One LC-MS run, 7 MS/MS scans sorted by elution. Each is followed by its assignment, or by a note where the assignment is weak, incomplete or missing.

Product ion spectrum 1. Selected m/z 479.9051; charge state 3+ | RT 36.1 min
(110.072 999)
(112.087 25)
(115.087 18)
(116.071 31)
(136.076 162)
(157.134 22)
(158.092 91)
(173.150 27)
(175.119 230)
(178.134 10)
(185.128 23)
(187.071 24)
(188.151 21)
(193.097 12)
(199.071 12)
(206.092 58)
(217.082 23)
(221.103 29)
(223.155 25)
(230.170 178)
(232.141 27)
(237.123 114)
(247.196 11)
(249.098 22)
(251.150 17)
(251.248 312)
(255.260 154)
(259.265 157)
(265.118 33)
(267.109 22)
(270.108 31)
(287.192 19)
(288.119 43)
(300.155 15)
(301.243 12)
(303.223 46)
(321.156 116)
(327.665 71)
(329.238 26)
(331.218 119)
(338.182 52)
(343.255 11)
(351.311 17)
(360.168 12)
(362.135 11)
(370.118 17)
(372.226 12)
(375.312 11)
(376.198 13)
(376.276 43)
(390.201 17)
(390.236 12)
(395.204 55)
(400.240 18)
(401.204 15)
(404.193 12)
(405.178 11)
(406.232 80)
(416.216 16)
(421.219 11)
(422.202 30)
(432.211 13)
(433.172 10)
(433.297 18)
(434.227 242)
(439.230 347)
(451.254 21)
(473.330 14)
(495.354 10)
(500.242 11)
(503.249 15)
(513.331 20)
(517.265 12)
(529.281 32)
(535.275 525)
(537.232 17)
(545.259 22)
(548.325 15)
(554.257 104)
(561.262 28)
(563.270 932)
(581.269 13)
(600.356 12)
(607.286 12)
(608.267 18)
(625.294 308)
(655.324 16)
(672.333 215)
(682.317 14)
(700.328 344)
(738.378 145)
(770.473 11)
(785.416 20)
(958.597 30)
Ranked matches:
  [+229.1629]-TCEHLADTYR: 0.90
Fragment matches:
imm H	110.072
imm R-NH3	112.087
imm Y	136.076
internal LA-CO	157.134
y1-NH3	158.092
y1	175.119
internal LA	185.128
internal AD	187.071
internal DT-H2O	199.071
internal DT	217.082
internal HL-CO	223.155
tag ion	230.170
internal TY-CO	237.123
internal EH-H2O	249.098
internal HL	251.150
internal TY	265.118
internal EH	267.109
internal ADT-H2O	270.108
internal ADT	288.119
internal LAD	300.155
a1	303.223
y2-NH3	321.156
b1	331.218
y2	338.182
internal CEH	370.118
internal LADT	401.204
a2	406.232
b2-H2O	416.216
y3-H2O	421.219
y3-NH3	422.202
b2	434.227
y3	439.230
b7^2	500.242
a3	535.275
y4-NH3	537.232
b3-H2O	545.259
y4	554.257
b3	563.270
y5-H2O	607.286
y5-NH3	608.267
y5	625.294
a4	672.333
b4-H2O	682.317
b4	700.328
y6	738.378

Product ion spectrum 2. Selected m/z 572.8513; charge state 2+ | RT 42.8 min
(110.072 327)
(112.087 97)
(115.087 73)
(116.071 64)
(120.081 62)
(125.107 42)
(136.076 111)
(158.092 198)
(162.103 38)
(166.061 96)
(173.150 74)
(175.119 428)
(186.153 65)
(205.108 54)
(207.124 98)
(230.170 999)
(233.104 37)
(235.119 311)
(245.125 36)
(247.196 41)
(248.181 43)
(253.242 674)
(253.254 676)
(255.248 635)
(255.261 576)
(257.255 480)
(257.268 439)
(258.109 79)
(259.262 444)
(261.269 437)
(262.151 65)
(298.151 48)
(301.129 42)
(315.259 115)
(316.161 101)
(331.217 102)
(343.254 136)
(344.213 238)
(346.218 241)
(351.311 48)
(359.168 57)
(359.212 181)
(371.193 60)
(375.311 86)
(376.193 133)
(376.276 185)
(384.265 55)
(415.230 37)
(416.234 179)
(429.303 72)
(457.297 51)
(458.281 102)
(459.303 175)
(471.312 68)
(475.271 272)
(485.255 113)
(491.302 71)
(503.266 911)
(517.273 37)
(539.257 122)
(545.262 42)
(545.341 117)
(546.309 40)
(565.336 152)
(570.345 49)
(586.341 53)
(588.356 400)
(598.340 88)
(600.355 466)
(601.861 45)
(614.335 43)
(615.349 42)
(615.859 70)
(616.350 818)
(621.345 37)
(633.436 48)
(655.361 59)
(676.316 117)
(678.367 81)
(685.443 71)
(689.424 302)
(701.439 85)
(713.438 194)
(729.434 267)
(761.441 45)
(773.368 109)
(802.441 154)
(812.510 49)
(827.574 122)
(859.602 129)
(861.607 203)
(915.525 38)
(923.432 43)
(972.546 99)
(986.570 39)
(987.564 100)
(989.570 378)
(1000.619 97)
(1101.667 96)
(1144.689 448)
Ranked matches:
  [TMT6plex]-LAGEIVGTR: 0.75
Fragment matches:
imm R-NH3	112.087
y1-NH3	158.092
y1	175.119
tag ion	230.170
a1	315.259
y3-NH3	316.161
b1	343.254
y4-NH3	415.230
b3	471.312
y5	545.341
b4	600.355
a5	685.443
b5	713.438
y8	802.441
b6	812.510
prec	1144.689

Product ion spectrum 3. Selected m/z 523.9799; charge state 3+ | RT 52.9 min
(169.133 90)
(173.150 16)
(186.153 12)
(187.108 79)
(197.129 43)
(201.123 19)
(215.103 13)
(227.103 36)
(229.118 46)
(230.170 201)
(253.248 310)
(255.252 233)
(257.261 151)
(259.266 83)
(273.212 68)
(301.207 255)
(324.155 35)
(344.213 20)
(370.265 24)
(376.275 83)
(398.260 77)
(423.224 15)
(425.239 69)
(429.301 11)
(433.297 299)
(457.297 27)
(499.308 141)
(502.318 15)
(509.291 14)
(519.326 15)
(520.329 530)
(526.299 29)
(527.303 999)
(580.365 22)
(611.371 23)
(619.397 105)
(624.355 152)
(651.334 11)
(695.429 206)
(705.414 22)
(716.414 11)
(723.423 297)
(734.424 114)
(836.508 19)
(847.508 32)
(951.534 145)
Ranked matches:
  [TMT6plex]-APEPVLDVSGK[TMT6plex]: 0.99
Mass error: -0.1 ppm
Bond coverage: 10 of 10
Fragment matches:
internal PV-CO	169.133
internal VS	187.108
internal PV	197.129
internal LD-CO	201.123
internal DV	215.103
internal PE	227.103
internal LD	229.118
tag ion	230.170
a1	273.212
b1	301.207
internal PEP	324.155
a2	370.265
y1	376.275
b2	398.260
internal PEPV	423.224
internal PVLD	425.239
y2	433.297
a3	499.308
y3-H2O	502.318
b3-H2O	509.291
y3	520.329
b3	527.303
y4	619.397
b4	624.355
internal PEPVLD	651.334
a5	695.429
b5-H2O	705.414
y5-H2O	716.414
b5	723.423
y5	734.424
b6	836.508
y6	847.508
b7	951.534

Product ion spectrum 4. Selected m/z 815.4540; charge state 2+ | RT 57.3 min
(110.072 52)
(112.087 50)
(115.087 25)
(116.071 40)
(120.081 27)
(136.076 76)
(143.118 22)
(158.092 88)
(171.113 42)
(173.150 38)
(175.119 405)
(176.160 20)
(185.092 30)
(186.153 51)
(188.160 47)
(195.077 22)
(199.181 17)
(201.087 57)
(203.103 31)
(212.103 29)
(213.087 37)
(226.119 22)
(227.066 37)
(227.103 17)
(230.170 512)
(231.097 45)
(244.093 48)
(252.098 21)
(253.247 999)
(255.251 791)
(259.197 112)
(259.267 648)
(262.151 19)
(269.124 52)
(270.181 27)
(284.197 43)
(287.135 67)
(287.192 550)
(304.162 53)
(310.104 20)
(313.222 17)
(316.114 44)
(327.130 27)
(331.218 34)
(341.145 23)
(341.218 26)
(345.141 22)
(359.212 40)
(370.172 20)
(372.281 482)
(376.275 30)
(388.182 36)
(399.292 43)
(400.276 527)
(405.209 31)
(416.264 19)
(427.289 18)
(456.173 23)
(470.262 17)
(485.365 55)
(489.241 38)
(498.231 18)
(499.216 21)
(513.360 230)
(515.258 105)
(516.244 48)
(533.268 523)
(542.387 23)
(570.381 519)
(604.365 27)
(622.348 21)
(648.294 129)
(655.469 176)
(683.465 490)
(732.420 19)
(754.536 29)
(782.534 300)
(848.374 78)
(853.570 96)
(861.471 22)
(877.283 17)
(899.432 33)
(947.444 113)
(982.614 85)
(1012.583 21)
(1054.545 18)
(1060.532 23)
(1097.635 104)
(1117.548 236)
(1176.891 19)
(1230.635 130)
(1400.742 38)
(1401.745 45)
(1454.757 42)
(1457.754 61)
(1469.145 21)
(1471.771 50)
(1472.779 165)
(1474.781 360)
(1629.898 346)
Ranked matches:
  [TMT6plex]-GIIGLVAEDQTER: 0.75
Fragment matches:
imm R-NH3	112.087
internal IG-CO	143.118
y1-NH3	158.092
internal IG	171.113
y1	175.119
internal AE	201.087
internal TE-CO	203.103
internal TE-H2O	213.087
tag ion	230.170
internal TE	231.097
internal DQ	244.093
a1	259.197
internal GLV	270.181
internal IIG	284.197
y2-NH3	287.135
b1	287.192
y2	304.162
internal AED	316.114
internal DQT-H2O	327.130
internal GLVA	341.218
internal DQT	345.141
a2	372.281
y3-NH3	388.182
b2	400.276
y3	405.209
a3	485.365
b3	513.360
y4-H2O	515.258
y4-NH3	516.244
y4	533.268
a4	542.387
b4	570.381
y5	648.294
a5	655.469
b5	683.465
a6	754.536
b6	782.534
y7	848.374
b7	853.570
y8	947.444
b8	982.614
y9	1060.532
b9	1097.635
y10	1117.548
y11	1230.635
prec	1629.898

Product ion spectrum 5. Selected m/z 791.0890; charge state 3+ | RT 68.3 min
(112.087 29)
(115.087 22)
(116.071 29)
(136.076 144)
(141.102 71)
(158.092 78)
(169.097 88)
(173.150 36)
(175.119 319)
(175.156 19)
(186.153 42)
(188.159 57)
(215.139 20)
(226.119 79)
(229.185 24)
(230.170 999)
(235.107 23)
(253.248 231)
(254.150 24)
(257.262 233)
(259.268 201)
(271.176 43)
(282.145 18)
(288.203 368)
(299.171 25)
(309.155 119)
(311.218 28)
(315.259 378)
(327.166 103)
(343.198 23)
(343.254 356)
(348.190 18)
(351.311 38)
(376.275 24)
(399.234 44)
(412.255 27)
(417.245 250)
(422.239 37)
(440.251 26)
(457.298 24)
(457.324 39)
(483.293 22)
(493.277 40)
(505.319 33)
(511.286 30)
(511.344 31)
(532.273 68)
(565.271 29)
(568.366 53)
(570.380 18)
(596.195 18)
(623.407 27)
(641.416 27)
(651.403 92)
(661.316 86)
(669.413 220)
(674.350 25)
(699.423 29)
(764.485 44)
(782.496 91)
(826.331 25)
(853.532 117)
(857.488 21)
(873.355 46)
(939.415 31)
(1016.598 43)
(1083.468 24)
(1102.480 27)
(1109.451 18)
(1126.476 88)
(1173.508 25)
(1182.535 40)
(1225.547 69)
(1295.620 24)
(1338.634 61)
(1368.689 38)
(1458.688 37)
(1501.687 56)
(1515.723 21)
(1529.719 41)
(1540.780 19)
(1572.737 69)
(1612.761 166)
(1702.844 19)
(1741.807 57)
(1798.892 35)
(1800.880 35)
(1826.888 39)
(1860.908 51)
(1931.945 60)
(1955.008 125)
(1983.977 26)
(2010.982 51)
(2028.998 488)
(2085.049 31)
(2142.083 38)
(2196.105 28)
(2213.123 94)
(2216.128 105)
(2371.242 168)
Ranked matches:
  [TMT6plex]-LPAGTIAYLVNRD[Dehydrated]DEDELR: 0.45
  [TMT6plex]-LPAGTIAYLVNRDD[Dehydrated]EDELR: 0.45
The fragments leave the site open.
Fragment matches, assuming the first:
imm R-NH3	112.087
imm Y	136.076
internal PA-CO	141.102
y1-NH3	158.092
internal PA	169.097
y1	175.119
internal TI	215.139
internal PAG	226.119
tag ion	230.170
internal AY	235.107
y2-NH3	271.176
y2	288.203
a1	315.259
internal PAGT	327.166
internal AGTI	343.198
b1	343.254
internal IAY	348.190
y3-H2O	399.234
y3	417.245
internal PAGTI	440.251
internal PAGTIA	511.286
b3	511.344
y4	532.273
b4	568.366
a5	641.416
b5-H2O	651.403
y5	661.316
b5	669.413
b6-H2O	764.485
b6	782.496
b7	853.532
y7	873.355
b8	1016.598
y9-NH3	1126.476
y10-NH3	1225.547
y11-NH3	1338.634
y12-NH3	1501.687
y13-NH3	1572.737
y14	1702.844
y16	1860.908
y17	1931.945
b16	1955.008
y18-H2O	2010.982
y18	2028.998
prec	2371.242

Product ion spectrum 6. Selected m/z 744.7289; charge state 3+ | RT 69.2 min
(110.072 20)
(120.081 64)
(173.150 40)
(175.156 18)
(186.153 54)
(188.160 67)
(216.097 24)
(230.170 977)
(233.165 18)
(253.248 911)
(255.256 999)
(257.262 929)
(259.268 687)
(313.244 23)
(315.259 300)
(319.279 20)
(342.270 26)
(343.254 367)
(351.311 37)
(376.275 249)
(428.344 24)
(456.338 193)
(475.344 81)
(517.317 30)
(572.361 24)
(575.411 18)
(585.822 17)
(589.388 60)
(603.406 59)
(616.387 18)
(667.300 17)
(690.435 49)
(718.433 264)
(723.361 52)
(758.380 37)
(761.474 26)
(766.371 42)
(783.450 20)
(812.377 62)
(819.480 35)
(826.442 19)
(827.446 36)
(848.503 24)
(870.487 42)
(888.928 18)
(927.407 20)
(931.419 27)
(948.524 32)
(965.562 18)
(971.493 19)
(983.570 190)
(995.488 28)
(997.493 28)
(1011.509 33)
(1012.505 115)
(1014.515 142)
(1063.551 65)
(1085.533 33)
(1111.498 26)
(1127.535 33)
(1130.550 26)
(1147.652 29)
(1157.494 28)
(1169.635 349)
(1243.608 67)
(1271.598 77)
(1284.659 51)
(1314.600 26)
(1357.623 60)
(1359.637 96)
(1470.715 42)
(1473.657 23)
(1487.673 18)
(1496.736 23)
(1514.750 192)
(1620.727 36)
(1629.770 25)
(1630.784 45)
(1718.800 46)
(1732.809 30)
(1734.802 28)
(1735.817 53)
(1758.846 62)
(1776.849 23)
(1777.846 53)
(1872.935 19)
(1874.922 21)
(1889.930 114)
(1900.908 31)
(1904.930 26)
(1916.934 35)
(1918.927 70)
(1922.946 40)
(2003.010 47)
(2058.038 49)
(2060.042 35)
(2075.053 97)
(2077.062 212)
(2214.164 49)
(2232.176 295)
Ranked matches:
  [TMT6plex]-ILFDTEDGEISATNVK[TMT6plex] with a sodium ion in place of a proton (+21.982 Da) (unlocalised): 0.90
Fragment matches:
imm F	120.081
tag ion	230.170
a1	315.259
b1	343.254
y1	376.275
a2	428.344
b2	456.338
y2	475.344
y3-NH3	572.361
a3	575.411
y3	589.388
b3	603.406
y4	690.435
b4	718.433
y5	761.474
b5	819.480
y6	848.503
y14^2	888.928
b6	948.524
b7	1063.551
y9	1169.635
a9	1243.608
b9	1271.598
y10	1284.659
y12-H2O	1496.736
y12	1514.750
y13	1629.770
y13 13C	1630.784
y14-H2O	1758.846
y14	1776.849
y15	1889.930
prec	2232.176

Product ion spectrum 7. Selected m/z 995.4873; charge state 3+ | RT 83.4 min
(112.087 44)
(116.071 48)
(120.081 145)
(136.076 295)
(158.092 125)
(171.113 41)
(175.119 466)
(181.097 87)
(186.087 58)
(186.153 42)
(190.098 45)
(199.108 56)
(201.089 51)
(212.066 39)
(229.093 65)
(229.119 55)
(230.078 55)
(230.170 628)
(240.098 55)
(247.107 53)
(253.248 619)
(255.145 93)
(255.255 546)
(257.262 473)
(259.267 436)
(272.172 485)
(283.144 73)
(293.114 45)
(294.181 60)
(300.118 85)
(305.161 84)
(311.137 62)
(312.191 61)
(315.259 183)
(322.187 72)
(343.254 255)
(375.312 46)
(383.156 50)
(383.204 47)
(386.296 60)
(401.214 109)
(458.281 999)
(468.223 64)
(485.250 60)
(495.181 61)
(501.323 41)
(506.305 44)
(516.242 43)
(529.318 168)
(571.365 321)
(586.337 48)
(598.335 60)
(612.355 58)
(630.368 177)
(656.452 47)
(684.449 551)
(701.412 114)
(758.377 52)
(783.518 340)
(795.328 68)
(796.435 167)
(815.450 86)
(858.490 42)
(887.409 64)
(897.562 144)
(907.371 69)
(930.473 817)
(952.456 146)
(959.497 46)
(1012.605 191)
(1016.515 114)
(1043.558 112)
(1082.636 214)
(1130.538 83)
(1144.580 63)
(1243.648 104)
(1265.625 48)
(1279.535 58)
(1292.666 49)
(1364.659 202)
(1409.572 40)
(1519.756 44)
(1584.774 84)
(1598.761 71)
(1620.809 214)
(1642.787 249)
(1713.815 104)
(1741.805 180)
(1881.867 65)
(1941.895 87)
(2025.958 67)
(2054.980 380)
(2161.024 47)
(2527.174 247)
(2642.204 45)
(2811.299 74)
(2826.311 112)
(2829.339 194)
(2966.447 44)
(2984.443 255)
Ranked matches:
  [TMT6plex]-LDATANDIPSDTFEVQGYPTLYFR + a sodium ion in place of a proton (+21.982 Da) (site open): 0.90
Fragment matches:
imm R-NH3	112.087
imm F	120.081
imm Y	136.076
y1-NH3	158.092
internal PT-CO	171.113
y1	175.119
internal PT-H2O	181.097
internal AN	186.087
internal PT	199.108
internal DI	229.119
internal ND	230.078
tag ion	230.170
internal YF-CO	283.144
internal PTL-H2O	294.181
y2-NH3	305.161
internal YF	311.137
internal PTL	312.191
a1	315.259
y2	322.187
b1	343.254
b2	458.281
y3-NH3	468.223
y3	485.250
a3	501.323
b3	529.318
y4	598.335
b4-H2O	612.355
b4	630.368
y6	796.435
b6	815.450
b7	930.473
y7	959.497
y8	1016.515
b8	1043.558
y9	1144.580
y10	1243.648
b11	1364.659
y12	1519.756
y13	1620.809
a14	1713.815
b14	1741.805
y16	1941.895
b17	2025.958
y17	2054.980
y22	2527.174
y23	2642.204
prec	2984.443

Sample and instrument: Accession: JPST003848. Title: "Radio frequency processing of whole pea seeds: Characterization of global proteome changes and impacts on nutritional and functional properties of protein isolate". Species sampled: Lathyrus oleraceus subsp. oleraceus. Protein isolate from pea seeds, TMT labelling, fractionation into 8 fractions per plex, LC-MS/MS on Q Exactive. Recorded for this sample: material: seed protein isolate. The sample was digested using trypsin. Note that the instrument was Q Exactive.